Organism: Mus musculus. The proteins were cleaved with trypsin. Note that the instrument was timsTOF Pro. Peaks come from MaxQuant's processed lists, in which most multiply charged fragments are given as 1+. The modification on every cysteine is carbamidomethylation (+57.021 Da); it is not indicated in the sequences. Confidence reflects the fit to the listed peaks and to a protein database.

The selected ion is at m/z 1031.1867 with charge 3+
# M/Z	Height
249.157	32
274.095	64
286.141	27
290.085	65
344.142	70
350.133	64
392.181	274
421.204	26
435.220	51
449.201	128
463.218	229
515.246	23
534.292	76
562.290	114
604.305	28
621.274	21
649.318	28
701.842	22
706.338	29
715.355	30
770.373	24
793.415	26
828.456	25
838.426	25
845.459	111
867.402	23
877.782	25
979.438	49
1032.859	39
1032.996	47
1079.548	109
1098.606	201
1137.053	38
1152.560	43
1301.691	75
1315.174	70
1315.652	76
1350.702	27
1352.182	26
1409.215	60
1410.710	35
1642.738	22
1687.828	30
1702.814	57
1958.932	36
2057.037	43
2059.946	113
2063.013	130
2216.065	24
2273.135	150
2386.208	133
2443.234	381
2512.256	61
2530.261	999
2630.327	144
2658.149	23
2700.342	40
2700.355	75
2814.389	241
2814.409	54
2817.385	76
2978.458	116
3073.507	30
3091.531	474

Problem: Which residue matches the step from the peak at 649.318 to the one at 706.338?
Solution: The gap comes to 57.020. The residue that fits is glycine (G), residue mass 57.021.

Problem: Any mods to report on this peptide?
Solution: No, none.

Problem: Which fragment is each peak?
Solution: 828.456 y7; 701.842 y12^2; 770.373 y13^2 +H; 1702.814 y14 +Y; 2057.037 y17 +QII; 1079.548 y18^2 +T; 2273.135 y19 +D; 1137.053 y19^2; 2386.208 y20 +I; 2443.234 y21 +G; 2530.261 y22 +S; 1315.174 y23^2 +V; 2700.355 y24 +A; 1350.702 y24^2; 2978.458 y26 +YD; 392.181 b3 +IYD; 463.218 b4 +A; 562.290 b5 +V; 649.318 b6 +S; 706.338 b7 +G; 2512.256 y22-18; 2700.342 b24-18; 249.157 a2; 435.220 a4; 534.292 a5; 3091.531 parent; 286.141 DAV internal; 350.133 YDA internal; 449.201 YDAV internal

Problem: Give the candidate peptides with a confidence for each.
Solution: IYDAVSGIDTQIIYHKDESDNLLNQAR (prob. 99%)

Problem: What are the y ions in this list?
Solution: y7, y12, y13, y14, y17, y18, y19, y20, y21, y22, y23, y24 and y26.

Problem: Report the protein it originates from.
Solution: Laminin subunit alpha-4 (Lama4, P97927), residues 644 to 670.

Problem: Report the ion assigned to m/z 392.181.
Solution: The peak at m/z 392.181 belongs to b3, i.e. the first 3 residues (IYD), charge 1+.

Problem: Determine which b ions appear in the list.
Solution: b3, b4, b5, b6 and b7.